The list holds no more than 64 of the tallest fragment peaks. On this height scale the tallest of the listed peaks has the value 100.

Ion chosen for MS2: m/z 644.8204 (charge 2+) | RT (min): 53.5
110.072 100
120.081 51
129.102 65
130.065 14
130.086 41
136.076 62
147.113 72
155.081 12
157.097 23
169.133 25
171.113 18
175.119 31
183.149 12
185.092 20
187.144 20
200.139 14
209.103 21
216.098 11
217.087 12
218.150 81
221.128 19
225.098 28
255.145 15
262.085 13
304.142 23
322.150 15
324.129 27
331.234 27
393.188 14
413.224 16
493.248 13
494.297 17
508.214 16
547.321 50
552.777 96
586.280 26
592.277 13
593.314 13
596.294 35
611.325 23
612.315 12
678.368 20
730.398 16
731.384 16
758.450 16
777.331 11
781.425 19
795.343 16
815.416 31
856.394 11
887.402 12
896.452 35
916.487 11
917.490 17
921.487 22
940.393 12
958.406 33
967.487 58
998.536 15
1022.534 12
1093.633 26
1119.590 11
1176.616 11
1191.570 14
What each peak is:
H immonium	110.072
y9++	552.777
y2	218.150
y1	147.113
y1-H2O	129.102
Y immonium	136.076
y8	967.487
y1-NH3	130.086
y10++	596.294
y7	896.452
b8	958.406
internal-SH	225.098
internal-HAD	324.129
y3	331.234
b3-H2O	304.142
a2	157.097
internal-HA	209.103
b2	185.092
y6	781.425
y4	494.297
b5	508.214
b7	795.343
b3	322.150
b4	393.188
y2-H2O	200.139
y10	1191.570
b8-H2O	940.393
b7-H2O	777.331
Peptide matches: {"PSHADWTYLAK": "very strong, 99%"}
Modified residues: none
Precursor error: +1.1 ppm
Cleavages seen: 9 of 10
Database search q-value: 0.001
Source protein: Chorismate synthase (A0A0F7SF34)
Residues: 108-118
Organism: Phaffia rhodozyma
Measured neutral mass: 1287.626 Da

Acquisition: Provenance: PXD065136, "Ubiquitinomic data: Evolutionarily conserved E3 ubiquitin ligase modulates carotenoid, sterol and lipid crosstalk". Material from Phaffia rhodozyma was analysed. Sample conditions: strain: CBS 6938; genotype: wild type; material: cells; time: 12 h culture; extract: K-ε-GG ubiquitin remnant peptide enrichment. Proteolytic enzyme: trypsin. Peptides were fragmented with HCD and the spectra were recorded on Q Exactive HF-X.